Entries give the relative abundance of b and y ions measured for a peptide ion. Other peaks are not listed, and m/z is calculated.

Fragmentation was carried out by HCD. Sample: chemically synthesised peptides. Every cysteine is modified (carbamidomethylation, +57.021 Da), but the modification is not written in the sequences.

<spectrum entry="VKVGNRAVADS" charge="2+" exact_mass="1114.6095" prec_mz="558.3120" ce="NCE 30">
<Mz>106.050 221.077 228.171 292.114 327.239 327.706 363.224 384.261 391.182 412.759 444.730 448.277 462.219 505.791 508.778 618.321 654.405 725.442 732.363 789.385 824.510 888.453 895.547 1010.574 1016.548</Mz>
<y>30 95 425 38 166 2 43 7 11 149 11 141 6 414 572 15 18 36 33 441 90 999 52 16 23</y>
<annotation>"y1" "y2" "b2" "y3" "b3" "b6^2" "b7^2" "b4" "y4" "b8^2" "y9^2" "b9^2" "y5" "b10^2" "y10^2" "y6" "b6" "b7" "y7" "y8" "b8" "y9" "b9" "b10" "y10"</annotation>
</spectrum>

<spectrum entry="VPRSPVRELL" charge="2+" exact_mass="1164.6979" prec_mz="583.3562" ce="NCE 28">
<Mz>132.102 197.128 353.230 396.746 461.267 485.296 517.809 533.822 636.383 726.451 813.483</Mz>
<y>352 189 289 375 674 492 527 702 179 592 999</y>
<annotation>"y1" "b2" "b3" "b7^2" "b8^2" "y8^2" "b9^2" "y9^2" "b6" "y6" "y7"</annotation>
</spectrum>

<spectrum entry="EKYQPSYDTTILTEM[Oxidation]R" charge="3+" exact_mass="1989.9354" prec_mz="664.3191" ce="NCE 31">
<Mz>175.119 276.626 322.154 333.168 421.208 451.197 549.267 552.245 556.748 646.320 665.329 721.845 733.352 778.413 879.460 896.415 980.508 1011.442 1112.490 1213.537 1326.621</Mz>
<y>54 9 99 84 45 183 144 759 16 39 999 13 35 283 100 38 30 84 48 122 35</y>
<annotation>"y1" "y4^2" "y2" "y5^2" "b3" "y3" "b4" "y4" "b9^2" "b5" "y5" "y12^2" "b6" "y6" "y7" "b7" "y8" "b8" "b9" "b10" "b11"</annotation>
</spectrum>

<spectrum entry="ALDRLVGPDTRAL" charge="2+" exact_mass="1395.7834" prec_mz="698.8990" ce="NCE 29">
<Mz>132.102 185.128 203.139 300.155 359.240 456.257 460.288 519.783 549.325 569.341 575.315 597.833 606.838 633.352 668.409 672.367 725.430 729.389 822.483 828.457 937.510 941.541 1038.558</Mz>
<y>11 16 14 8 9 48 999 3 233 21 4 128 25 38 82 31 30 104 3 45 647 39 12</y>
<annotation>"y1" "b2" "y2" "b3" "y3" "b4" "y4" "b10^2" "y10^2" "b5" "y5" "b11^2" "y11^2" "b12^2" "b6" "y6" "b7" "y7" "b8" "y8" "b9" "y9" "b10"</annotation>
</spectrum>

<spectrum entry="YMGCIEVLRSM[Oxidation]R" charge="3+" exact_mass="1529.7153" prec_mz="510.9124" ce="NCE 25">
<Mz>175.119 295.111 352.133 389.224 453.745 510.287 512.163 590.302 618.813 684.333 906.483</Mz>
<y>5 65 10 12 16 66 3 37 999 281 4</y>
<annotation>"y1" "b2" "b3" "y6^2" "y7^2" "y8^2" "b4" "y9^2" "y10^2" "y11^2" "y7"</annotation>
</spectrum>

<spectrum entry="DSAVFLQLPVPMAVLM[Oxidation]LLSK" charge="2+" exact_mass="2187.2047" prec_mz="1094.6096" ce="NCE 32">
<Mz>147.113 234.145 274.103 347.229 373.172 460.313 520.240 607.348 633.324 720.432 761.383 874.467 890.538 1118.631 1314.752 1427.836 1555.895</Mz>
<y>16 34 314 61 507 26 441 71 286 117 192 267 34 354 999 160 63</y>
<annotation>"y1" "y2" "b3" "y3" "b4" "y4" "b5" "y5" "b6" "y6" "b7" "b8" "y8" "y10" "y12" "y13" "y14"</annotation>
</spectrum>

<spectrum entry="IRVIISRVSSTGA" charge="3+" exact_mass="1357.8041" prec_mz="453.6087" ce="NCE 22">
<Mz>147.076 248.124 298.218 335.156 369.261 419.785 469.319 482.345 512.835 556.351 606.875 623.367 635.385 764.390</Mz>
<y>306 21 6 7 6 15 13 26 69 143 874 12 999 14</y>
<annotation>"y2" "y3" "b5^2" "y4" "b3" "b7^2" "b8^2" "b4" "b9^2" "b10^2" "b11^2" "y12^2" "b12^2" "y8"</annotation>
</spectrum>

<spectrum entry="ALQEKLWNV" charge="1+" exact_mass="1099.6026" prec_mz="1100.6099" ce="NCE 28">
<Mz>185.128 313.187 442.230 570.325 659.388 683.409 788.430 869.488 916.489 983.531</Mz>
<y>36 178 313 219 157 999 101 622 69 226</y>
<annotation>"b2" "b3" "b4" "b5" "y5" "b6" "y6" "b7" "y7" "b8"</annotation>
</spectrum>

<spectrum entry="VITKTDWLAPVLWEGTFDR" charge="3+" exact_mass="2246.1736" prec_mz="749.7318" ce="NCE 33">
<Mz>175.119 213.160 272.179 290.146 314.207 437.214 455.706 479.274 514.792 538.262 563.319 595.283 610.309 658.377 724.326 844.456 910.405 957.540 1023.489 1028.578 1122.558 1219.611 1224.699 1290.648 1337.783</Mz>
<y>258 131 75 37 40 74 35 65 91 83 78 730 211 58 592 263 999 166 664 464 173 493 84 66 52</y>
<annotation>"y1" "b2" "b5^2" "y2" "b3" "y3" "y7^2" "b8^2" "b9^2" "y4" "b10^2" "y5" "y10^2" "b6" "y6" "b7" "y7" "b8" "y8" "b9" "y9" "y10" "b11" "y11" "b12"</annotation>
</spectrum>

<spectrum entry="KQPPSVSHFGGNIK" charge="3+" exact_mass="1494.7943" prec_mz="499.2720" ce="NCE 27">
<Mz>147.113 257.161 260.197 354.214 386.709 430.225 431.233 479.759 488.283 523.275 533.277 571.801 618.810 620.328 635.351 637.367 675.352 684.357 724.399 772.410 859.442 958.510 1045.542 1142.595</Mz>
<y>28 51 11 4 17 12 23 4 37 20 21 148 28 999 63 5 59 13 14 22 26 4 11 33</y>
<annotation>"y1" "b2" "y2" "b3" "y7^2" "y8^2" "b8^2" "y9^2" "y5" "y10^2" "b10^2" "y11^2" "b12^2" "y12^2" "y6" "b6" "b13^2" "y13^2" "b7" "y7" "y8" "y9" "y10" "y11"</annotation>
</spectrum>

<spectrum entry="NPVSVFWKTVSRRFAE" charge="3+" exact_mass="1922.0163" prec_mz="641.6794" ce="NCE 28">
<Mz>148.060 212.103 219.098 311.171 398.203 483.262 547.309 640.349 713.883 763.417 806.933 856.468 904.994</Mz>
<y>81 92 29 169 14 18 36 69 233 192 999 361 82</y>
<annotation>"y1" "b2" "y2" "b3" "b4" "y8^2" "y9^2" "y10^2" "y11^2" "y12^2" "y13^2" "y14^2" "y15^2"</annotation>
</spectrum>